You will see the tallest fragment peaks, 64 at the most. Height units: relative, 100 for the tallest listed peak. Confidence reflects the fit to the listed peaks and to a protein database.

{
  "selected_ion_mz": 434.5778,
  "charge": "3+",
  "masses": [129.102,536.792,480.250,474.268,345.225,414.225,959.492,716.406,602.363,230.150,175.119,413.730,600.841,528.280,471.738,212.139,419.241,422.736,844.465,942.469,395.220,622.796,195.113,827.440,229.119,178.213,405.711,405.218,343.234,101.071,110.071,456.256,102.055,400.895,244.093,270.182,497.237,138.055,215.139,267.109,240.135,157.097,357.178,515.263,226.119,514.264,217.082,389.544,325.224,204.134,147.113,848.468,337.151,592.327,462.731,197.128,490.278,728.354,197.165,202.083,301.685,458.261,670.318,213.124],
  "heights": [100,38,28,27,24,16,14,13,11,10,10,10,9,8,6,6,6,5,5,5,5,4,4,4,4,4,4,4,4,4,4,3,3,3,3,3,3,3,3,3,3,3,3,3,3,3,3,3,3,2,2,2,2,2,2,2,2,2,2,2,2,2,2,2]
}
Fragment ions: nothing assigned
Top candidate: none found

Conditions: Origin (species): Borreliella burgdorferi. The sample: run type: fraction series; strain: B31-5A4; extract: total proteome, high pH reversed-phase fractionation; fraction: fraction 10.